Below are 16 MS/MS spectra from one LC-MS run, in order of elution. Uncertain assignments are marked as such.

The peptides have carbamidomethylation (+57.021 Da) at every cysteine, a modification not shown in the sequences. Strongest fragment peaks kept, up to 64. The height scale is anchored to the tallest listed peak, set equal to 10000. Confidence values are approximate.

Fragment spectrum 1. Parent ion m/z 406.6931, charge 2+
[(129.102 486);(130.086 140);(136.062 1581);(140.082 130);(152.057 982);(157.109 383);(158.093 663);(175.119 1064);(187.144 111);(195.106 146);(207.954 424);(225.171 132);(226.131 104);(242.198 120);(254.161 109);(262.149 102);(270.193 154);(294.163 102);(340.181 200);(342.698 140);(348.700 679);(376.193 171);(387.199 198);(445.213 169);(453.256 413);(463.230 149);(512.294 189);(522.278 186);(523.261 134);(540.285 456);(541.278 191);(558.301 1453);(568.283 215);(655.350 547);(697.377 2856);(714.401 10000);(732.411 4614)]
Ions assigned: 175.119 (y1 +R), 262.149 (y2 +S), 376.193 (y4 +GG), 270.193 (b2 +RL), 157.109 (y1-H2O), 158.093 (y1-NH3), 445.213 (y5-H3PO4), 558.301 (y6-H3PO4), 453.256 (b5-H3PO4), 540.285 (b6-H3PO4), 242.198 (a2)
Top candidate: RLS[Phospho]GGSR
Probability: 0.95
Bonds covered: 4 of 6
Order taken from the database: R1-L2

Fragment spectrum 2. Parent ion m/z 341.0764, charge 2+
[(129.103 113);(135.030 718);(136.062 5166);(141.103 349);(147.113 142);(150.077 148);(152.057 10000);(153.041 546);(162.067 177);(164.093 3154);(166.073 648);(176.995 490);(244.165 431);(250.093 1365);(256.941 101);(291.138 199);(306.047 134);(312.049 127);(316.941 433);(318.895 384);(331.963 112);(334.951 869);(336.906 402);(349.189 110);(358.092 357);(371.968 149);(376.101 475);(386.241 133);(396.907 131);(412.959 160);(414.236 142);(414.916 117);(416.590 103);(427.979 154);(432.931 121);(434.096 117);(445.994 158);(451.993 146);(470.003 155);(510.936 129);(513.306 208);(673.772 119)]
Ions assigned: nothing assigned
Top candidate: unknown

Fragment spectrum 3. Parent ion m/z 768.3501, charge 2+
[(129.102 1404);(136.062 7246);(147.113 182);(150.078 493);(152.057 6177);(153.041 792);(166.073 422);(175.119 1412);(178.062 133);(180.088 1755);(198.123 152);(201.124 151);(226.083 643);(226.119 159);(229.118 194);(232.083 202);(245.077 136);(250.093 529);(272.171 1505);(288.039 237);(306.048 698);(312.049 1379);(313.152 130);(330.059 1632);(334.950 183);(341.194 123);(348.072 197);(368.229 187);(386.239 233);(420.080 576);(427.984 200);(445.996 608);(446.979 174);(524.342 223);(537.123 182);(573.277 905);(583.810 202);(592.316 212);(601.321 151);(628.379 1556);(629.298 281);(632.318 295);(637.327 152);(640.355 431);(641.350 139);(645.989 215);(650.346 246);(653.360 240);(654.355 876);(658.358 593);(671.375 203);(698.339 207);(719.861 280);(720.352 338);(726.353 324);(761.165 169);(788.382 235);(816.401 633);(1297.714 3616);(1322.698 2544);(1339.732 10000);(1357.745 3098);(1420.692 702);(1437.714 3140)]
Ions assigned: nothing assigned
Top candidate: no peptide assigned

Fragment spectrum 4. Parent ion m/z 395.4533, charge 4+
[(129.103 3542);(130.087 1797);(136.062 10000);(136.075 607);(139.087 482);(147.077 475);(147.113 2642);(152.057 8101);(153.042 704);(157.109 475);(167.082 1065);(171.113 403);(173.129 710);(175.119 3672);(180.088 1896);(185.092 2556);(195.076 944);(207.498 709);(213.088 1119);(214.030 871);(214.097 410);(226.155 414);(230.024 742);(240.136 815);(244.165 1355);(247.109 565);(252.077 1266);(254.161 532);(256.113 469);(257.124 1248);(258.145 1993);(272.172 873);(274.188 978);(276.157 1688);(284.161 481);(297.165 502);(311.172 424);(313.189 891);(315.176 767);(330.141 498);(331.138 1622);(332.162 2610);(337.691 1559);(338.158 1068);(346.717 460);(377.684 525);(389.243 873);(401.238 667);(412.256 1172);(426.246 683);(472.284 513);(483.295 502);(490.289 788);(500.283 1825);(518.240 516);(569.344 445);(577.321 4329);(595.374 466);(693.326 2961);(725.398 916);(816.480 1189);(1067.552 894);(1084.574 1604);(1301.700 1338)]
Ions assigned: 147.113 (y1 +K), 244.165 (y2 +P), 258.145 (b2 +KE), 129.103 (y1-H2O), 130.087 (y1-NH3), 226.155 (y2-H2O), 313.189 (y3-H3PO4), 412.256 (y4-H3PO4), 247.109 (y4-NH3(2+)), 483.295 (y5-H3PO4), 240.136 (b2-H2O), 185.092 (b3-H2O(2+)), 426.246 (b7-H2O(2+))
Top candidate: KEEKRPTEAVS[Phospho]PK
Probability: 0.95
Bonds covered: 3 of 12
Order taken from the database: K1-E2, E3-S11

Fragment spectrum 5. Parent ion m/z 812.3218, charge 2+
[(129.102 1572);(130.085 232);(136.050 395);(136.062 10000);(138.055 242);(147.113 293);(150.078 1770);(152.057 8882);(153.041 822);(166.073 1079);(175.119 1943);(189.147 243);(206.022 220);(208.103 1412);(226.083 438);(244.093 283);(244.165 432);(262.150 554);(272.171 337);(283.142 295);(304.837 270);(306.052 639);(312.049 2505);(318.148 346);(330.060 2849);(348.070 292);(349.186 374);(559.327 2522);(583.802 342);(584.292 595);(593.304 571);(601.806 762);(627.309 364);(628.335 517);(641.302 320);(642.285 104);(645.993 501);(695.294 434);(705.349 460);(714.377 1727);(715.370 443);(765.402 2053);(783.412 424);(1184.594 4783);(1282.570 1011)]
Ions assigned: 175.119 (y1 +R), 262.150 (y2 +S), 349.186 (y3 +S), 559.327 (y5 +PL), 1282.570 (y11), 628.335 (y6-H3PO4), 765.402 (y7-H3PO4), 1184.594 (y11-H3PO4), 244.093 (b3-H3PO4), 283.142 (int. PGQ)
Top candidate: S[Phospho]SSPGQHHS[Phospho]PLSSR
Probability: 0.45
Alternative assignments: SSS[Phospho]PGQHHS[Phospho]PLSSR (prob. 0.40); SS[Phospho]SPGQHHS[Phospho]PLSSR (prob. 0.05)
These differ only in where the modification sits.

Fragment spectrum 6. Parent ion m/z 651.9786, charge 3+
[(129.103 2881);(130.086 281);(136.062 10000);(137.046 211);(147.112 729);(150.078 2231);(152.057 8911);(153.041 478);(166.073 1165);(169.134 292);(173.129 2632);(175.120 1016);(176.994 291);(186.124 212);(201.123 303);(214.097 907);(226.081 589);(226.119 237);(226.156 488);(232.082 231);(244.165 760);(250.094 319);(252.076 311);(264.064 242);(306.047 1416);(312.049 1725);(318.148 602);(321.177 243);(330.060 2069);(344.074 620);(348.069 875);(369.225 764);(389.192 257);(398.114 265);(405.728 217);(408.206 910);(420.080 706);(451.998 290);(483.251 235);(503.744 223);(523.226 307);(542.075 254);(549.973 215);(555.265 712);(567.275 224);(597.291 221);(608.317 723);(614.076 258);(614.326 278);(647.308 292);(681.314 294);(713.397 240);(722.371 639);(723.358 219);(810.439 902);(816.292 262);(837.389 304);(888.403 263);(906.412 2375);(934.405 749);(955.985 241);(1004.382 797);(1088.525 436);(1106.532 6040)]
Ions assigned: nothing assigned
Top candidate: unidentified

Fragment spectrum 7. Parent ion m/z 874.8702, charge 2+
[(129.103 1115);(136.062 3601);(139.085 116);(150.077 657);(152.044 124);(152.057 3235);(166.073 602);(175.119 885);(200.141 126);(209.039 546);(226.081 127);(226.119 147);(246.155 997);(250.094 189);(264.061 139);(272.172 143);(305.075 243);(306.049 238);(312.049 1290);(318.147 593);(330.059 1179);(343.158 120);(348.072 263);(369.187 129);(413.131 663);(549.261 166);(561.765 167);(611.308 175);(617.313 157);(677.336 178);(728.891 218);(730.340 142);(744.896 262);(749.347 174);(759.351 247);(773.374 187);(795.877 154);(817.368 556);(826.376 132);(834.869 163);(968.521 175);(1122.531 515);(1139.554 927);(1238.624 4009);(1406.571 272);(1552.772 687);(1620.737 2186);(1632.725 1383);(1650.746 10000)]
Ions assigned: 175.119 (y1 +R), 246.155 (y2 +A), 549.261 (y5 +SSE), 749.347 (y7 +AE), 1139.554 (y10 +PHR), 1238.624 (y11 +V), 677.336 (y12(2+) +D), 1122.531 (y10-NH3), 561.765 (y10-NH3(2+)), 611.308 (y11-NH3(2+)), 413.131 (b4-H3PO4)
Top candidate: [Acetyl]-S[Phospho]GEDVPHRAESSEAR
Probability: 0.95
Bonds covered: 7 of 14
Order taken from the database: S1-E3, P6-R8, A9-E10, S11-E13

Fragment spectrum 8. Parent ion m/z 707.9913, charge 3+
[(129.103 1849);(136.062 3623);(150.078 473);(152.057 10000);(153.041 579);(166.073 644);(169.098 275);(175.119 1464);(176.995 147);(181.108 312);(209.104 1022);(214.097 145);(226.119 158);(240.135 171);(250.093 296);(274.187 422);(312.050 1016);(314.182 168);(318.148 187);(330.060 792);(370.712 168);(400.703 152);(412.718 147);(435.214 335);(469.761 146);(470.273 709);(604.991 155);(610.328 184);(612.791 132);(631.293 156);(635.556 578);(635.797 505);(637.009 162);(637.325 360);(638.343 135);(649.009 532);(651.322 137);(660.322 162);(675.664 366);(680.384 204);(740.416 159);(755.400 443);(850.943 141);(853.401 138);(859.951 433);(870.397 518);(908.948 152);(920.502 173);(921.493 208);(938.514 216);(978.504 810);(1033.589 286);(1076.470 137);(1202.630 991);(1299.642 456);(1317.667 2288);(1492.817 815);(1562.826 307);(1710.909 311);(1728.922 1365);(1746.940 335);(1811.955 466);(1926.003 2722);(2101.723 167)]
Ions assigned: 175.119 (y1 +R), 740.416 (y7), 370.712 (y7(2+)), 938.514 (y9 +PT), 469.761 (y9(2+)), 870.397 (y15(2+)), 209.104 (b2 +HA), 412.718 (y8-NH3(2+)), 920.502 (y9-H2O), 921.493 (y9-NH3), 181.108 (a2)
Top candidate: HASSS[Phospho]PES[Phospho]LKPTPAPGSRR
Probability: 0.20
Alternative assignments: HAS[Phospho]SS[Phospho]PESLKPTPAPGSRR (prob. 0.15); HAS[Phospho]S[Phospho]SPESLKPTPAPGSRR (prob. 0.10); HASS[Phospho]S[Phospho]PESLKPTPAPGSRR (prob. 0.10)
These differ only in where the modification sits.

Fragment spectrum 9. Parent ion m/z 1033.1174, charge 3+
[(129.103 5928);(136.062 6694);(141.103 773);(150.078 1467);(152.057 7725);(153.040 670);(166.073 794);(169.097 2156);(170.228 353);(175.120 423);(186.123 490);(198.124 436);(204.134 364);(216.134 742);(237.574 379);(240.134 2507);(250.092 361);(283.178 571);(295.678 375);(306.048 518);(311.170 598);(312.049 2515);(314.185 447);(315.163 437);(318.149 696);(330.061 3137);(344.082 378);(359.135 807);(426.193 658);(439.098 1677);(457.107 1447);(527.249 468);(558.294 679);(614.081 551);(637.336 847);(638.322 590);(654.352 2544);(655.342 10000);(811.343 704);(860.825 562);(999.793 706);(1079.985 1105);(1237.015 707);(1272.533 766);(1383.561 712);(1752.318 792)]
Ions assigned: nothing assigned
Top candidate: no reliable match

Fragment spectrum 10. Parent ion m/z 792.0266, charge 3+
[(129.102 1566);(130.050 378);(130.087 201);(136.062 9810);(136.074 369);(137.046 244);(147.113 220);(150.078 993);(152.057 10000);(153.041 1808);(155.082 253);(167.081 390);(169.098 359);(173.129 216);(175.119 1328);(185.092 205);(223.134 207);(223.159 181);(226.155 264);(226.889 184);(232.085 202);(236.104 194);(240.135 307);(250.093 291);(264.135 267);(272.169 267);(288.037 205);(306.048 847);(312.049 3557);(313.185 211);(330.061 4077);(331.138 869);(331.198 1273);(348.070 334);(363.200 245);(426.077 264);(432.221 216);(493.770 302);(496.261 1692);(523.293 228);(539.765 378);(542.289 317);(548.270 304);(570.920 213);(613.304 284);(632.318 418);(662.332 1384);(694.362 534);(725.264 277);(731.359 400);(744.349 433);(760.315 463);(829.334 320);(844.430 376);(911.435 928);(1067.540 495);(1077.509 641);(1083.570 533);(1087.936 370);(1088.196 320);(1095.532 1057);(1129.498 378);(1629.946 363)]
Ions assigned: 175.119 (y1 +R), 496.261 (y4 +PSH), 760.315 (y6 +PS[Phospho]), 542.289 (b4), 911.435 (b9), 1095.532 (b11 +PS), 548.270 (b11(2+)), 632.318 (b13(2+) +PA), 662.332 (y6-H3PO4), 829.334 (y7-H3PO4), 1077.509 (b11-H2O), 539.765 (b11-NH3(2+)), 1067.540 (a11)
Top candidate: RKPCPAGSGPSPAALS[Phospho]PS[Phospho]PSHR
Probability: 0.90
Bonds covered: 7 of 21
Order taken from the database: R1-C4, P5-G9, P10-S11, P12-A13, A14-S16, P17-S18, P19-H21

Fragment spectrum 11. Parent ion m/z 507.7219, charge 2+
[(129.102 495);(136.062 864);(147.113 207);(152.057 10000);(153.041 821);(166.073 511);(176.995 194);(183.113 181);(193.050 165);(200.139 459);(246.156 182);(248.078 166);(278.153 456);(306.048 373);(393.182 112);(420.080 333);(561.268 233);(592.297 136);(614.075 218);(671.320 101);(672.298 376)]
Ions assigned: 147.113 (y1 +K), 278.153 (y2 +M), 393.182 (y3 +D), 129.102 (y1-H2O), 561.268 (y5-H3PO4), 200.139 (a2)
Top candidate: NLQS[Phospho]VDMK
Probability: 0.90
Bonds covered: 3 of 7
Order taken from the database: N1-V5

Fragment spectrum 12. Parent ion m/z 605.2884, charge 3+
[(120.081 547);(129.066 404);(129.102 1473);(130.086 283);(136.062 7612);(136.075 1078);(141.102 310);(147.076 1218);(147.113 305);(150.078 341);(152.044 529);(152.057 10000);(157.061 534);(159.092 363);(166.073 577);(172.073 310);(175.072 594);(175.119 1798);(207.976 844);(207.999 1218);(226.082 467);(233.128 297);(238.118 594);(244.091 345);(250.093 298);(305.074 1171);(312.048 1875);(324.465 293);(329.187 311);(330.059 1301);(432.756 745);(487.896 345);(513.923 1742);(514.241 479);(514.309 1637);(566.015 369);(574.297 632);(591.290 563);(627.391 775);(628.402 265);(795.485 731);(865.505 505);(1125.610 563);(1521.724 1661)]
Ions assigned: 175.119 (y1 +R), 514.309 (y4 +PNK), 627.391 (y5 +I), 795.485 (y7 +PA), 175.072 (b2 +SS), 432.756 (y8-H3PO4(2+)), 157.061 (b2-H2O), 244.091 (b3-H2O), 147.076 (a2), 136.075 (Y immonium)
Top candidate: SSSSSGVPYS[Phospho]PAIPNKR
Probability: 0.75

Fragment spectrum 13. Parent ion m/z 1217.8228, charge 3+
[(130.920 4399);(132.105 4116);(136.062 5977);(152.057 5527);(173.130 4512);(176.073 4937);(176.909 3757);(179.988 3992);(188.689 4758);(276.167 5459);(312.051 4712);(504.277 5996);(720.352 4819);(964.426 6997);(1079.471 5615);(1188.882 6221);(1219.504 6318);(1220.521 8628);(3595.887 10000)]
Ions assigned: 276.167 (y2 +TR), 504.277 (y4 +VE), 720.352 (y6 +TD), 964.426 (y8 +ED), 1219.504 (y11-H3PO4), 173.130 (a2)
Top candidate: TVSTQHSTESQDNDQPDYDSVAS[Phospho]DEDTDVETR
Probability: 0.55

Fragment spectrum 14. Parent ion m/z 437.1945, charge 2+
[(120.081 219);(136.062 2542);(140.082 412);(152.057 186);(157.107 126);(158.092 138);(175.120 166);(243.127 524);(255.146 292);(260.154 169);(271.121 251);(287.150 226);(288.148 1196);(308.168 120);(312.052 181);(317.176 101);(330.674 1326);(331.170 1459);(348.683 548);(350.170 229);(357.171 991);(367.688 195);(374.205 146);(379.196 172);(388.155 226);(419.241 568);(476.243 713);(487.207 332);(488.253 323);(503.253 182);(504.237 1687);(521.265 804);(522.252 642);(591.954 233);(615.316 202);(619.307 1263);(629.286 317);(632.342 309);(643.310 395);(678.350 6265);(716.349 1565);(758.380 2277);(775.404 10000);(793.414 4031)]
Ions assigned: nothing assigned
Top candidate: no confident match

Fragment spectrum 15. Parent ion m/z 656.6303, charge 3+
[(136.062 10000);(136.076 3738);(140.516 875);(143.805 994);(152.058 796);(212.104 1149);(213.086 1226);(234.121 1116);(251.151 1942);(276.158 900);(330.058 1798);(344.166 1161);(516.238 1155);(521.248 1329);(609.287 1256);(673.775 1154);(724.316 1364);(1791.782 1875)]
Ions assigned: 276.158 (y2 +EK), 609.287 (y5 +FGE), 724.316 (y6 +D), 251.151 (b2 +LH), 521.248 (b5-H3PO4)
Top candidate: LHS[Phospho]SNPNLSTLDFGEEK
Probability: 0.35
Alternative assignments: LHSS[Phospho]NPNLSTLDFGEEK (prob. 0.35); LHSSNPNLS[Phospho]TLDFGEEK (prob. 0.15)
These differ only in where the modification sits.

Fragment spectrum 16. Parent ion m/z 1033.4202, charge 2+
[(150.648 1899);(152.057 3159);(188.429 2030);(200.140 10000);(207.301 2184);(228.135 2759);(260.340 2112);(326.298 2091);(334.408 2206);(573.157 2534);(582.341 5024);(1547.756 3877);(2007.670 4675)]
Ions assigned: 582.341 (y4), 228.135 (b2 +NL), 200.140 (a2)
Top candidate: NLLEDDS[Phospho]DEEEDFFLR
Probability: 0.60

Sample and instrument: The analysed material came from Mus musculus. The study asks which substrates the alternative p38 kinases p38γ and p38δ phosphorylate in LPS-stimulated macrophages, using mice expressing kinase-inactive p38γ and lacking p38δ (KIKO), double knockout mice and wild type. Peritoneal macrophages, unstimulated or LPS-stimulated, were compared by phosphoproteomics in triplicate. Protease used: trypsin. Spectrometer: Q Exactive HF.